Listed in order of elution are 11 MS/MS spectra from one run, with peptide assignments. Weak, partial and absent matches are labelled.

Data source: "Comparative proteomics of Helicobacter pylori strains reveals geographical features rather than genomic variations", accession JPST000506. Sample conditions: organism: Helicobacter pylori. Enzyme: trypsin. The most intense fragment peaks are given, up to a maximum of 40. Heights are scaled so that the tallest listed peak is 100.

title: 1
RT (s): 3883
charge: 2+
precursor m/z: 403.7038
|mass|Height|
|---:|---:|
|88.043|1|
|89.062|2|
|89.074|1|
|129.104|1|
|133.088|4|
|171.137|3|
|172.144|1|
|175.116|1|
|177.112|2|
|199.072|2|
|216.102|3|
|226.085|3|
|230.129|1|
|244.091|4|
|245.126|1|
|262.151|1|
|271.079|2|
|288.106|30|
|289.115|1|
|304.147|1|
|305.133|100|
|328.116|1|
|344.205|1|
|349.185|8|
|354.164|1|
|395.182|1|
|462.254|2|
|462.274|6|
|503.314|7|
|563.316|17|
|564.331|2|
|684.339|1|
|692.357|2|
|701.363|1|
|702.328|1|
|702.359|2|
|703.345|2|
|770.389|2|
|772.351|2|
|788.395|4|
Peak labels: y1 175.116, y2 262.151, y3 349.185, y4 462.274, y5 563.316, y6 692.357, b2 244.091, y2-NH3 245.126, b2-H2O 226.085, b3-NH3 328.116, a2 216.102
Possible peptides:
- NETISSR (tentative, 50%)
- NETLSSR (tentative, 50%)

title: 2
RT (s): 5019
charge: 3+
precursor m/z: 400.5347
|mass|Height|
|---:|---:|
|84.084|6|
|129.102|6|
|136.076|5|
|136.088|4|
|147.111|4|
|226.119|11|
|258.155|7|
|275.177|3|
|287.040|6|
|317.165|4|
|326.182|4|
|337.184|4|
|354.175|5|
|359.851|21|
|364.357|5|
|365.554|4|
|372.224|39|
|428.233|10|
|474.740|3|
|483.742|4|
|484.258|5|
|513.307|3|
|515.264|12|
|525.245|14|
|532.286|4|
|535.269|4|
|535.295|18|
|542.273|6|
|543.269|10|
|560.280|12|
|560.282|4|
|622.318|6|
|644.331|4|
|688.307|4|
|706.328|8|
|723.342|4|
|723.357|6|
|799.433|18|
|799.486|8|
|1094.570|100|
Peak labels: no assignments
Possible peptides: no confident match

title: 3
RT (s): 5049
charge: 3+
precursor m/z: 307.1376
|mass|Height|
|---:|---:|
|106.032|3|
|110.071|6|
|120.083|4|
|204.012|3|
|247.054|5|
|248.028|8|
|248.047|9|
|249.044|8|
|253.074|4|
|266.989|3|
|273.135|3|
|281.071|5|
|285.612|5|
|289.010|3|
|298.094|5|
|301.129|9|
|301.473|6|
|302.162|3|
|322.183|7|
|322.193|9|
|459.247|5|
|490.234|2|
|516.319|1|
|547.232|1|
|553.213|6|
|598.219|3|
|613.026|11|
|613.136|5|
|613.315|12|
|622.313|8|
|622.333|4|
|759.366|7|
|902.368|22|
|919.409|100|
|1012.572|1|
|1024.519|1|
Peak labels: no assignments
Possible peptides: none found

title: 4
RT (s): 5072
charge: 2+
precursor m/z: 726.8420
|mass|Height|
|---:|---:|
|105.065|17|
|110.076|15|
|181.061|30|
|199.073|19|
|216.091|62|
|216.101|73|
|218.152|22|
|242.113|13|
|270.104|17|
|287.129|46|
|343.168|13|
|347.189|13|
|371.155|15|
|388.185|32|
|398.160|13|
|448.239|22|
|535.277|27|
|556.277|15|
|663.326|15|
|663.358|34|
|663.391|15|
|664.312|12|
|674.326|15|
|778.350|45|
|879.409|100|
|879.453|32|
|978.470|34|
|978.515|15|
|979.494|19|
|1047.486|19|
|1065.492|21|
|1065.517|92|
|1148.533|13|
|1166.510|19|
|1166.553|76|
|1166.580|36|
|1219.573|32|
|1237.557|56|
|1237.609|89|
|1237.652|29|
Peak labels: y2 218.152, y3 347.189, y4 448.239, y5 535.277, y6 664.312, y7 778.350, y8 879.409, y9 978.470, y10 1065.517, y11 1166.553, y12 1237.609, b2 216.101, b4 388.185, y10-H2O 1047.486, y11-H2O 1148.533, y12-H2O 1219.573, y13-H2O^2 674.326, b2-NH3 199.073, b3-NH3 270.104, b4-NH3 371.155, b6-H2O 556.277
Possible peptides:
- SQATSVTNESTEAK (firm, 99%)
PTMs: none
Calculated monoisotopic mass: 1451.6740 Da
Backbone bonds with an ion: 11 of 13
Protein: Cag pathogenicity island protein (cag1, A5JGK1)
Taxon: Helicobacter pylori

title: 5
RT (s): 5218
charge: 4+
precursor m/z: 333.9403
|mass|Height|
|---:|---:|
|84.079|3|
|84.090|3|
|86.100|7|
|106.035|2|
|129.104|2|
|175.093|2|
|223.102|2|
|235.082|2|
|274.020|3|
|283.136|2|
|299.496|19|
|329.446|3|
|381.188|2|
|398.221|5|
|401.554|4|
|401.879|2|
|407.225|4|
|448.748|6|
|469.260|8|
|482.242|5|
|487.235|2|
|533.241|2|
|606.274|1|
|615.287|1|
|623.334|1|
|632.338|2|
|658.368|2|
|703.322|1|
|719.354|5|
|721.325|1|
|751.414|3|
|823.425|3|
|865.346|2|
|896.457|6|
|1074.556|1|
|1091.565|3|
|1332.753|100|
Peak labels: y3 398.221, y4 469.260, y6 719.354, y8^2 482.242, y9 1091.565, y10^3 407.225, y1-H2O 129.104, y3-NH3 381.188, y5-NH3 615.287, y9-NH3 1074.556, precursor-H2O^4 329.446, precursor 1332.753
Possible peptides:
- IKKPFSYANHK (good, 95%)
PTMs: none
Calculated monoisotopic mass: 1331.7350 Da
Backbone bonds with an ion: 6 of 10
Protein: Histidine--tRNA ligase (hisS, P56455)
Taxon: Helicobacter pylori

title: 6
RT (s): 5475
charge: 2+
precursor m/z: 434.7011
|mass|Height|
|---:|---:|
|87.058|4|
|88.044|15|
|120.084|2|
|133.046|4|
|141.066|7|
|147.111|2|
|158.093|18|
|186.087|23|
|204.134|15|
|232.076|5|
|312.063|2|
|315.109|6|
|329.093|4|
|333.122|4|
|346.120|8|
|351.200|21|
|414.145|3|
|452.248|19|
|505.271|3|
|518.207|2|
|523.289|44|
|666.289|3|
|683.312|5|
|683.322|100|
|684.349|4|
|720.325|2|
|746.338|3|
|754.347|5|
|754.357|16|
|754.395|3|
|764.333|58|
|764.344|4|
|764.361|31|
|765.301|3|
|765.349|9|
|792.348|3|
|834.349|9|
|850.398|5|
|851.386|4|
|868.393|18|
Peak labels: y1 147.111, y2 204.134, y3 351.200, y4 452.248, y5 523.289, y6 683.322, y7 754.357, b2 186.087, b3 346.120, b5 518.207, y5-H2O 505.271, y6-NH3 666.289, b3-NH3 329.093, a2 158.093, precursor 868.393, internal AC(+57.02) 232.076, internal C(+57.02)AT 333.122
Possible peptides:
- NAC(+57.02)ATFGK (firm, 99%)
PTMs: carbamidomethylation on C3
Calculated monoisotopic mass: 867.3909 Da
Backbone bonds with an ion: 7 of 7
Protein: SabA N-terminal extracellular adhesion domain-containing protein (B0X41_06340, A0AB36KC75)
Taxon: Helicobacter pylori

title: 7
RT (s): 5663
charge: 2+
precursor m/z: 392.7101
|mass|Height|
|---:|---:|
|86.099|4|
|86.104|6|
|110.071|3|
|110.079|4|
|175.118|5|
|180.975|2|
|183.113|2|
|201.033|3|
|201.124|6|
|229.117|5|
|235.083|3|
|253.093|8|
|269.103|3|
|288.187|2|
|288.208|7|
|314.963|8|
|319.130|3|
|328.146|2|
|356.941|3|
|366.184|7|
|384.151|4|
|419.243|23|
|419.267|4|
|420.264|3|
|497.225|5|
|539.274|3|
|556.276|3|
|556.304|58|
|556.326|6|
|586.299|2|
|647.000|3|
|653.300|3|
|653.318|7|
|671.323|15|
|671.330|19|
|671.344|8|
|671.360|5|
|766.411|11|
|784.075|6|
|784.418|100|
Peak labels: no assignments
Possible peptides: not identified

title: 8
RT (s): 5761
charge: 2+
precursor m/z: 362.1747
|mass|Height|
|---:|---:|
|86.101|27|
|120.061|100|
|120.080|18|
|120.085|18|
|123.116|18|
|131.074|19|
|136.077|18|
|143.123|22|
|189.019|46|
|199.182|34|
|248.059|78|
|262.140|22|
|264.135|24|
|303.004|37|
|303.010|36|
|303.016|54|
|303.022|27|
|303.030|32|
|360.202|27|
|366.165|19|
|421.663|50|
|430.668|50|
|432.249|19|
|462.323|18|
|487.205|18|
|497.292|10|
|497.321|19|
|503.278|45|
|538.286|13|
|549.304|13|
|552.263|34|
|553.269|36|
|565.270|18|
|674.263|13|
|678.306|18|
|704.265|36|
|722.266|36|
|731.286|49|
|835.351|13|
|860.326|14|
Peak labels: no assignments
Possible peptides: no confident match

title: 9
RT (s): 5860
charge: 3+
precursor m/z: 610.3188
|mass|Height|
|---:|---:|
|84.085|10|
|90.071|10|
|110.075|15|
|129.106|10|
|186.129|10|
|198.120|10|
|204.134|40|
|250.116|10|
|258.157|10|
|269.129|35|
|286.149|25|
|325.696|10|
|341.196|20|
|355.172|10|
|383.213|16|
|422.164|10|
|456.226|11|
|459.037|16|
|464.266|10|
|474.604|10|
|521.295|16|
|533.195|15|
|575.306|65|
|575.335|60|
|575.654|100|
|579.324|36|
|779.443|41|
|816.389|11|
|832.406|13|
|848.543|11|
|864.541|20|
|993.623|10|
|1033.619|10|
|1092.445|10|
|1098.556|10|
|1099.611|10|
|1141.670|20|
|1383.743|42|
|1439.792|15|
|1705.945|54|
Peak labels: no assignments
Possible peptides: unassigned

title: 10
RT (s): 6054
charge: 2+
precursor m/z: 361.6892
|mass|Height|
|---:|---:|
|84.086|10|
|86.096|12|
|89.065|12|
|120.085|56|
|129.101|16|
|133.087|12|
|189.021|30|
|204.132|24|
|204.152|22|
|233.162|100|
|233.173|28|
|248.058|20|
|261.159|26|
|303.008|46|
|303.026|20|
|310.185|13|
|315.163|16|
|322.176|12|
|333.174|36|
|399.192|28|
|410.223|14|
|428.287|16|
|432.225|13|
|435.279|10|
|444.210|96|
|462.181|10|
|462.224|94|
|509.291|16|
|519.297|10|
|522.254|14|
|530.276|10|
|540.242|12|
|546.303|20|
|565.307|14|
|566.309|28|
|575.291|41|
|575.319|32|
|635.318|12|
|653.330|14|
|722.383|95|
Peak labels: no assignments
Possible peptides: no reliable match

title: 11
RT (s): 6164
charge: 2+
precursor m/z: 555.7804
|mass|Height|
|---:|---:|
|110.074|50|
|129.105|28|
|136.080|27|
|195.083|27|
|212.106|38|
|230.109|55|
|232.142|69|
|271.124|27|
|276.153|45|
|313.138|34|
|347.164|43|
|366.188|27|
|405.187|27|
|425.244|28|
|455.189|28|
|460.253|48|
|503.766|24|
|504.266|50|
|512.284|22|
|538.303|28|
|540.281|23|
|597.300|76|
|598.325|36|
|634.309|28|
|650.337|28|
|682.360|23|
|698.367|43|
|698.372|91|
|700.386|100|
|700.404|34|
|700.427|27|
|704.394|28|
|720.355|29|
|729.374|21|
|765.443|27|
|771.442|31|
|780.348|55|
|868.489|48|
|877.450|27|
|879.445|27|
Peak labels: no assignments
Possible peptides: none found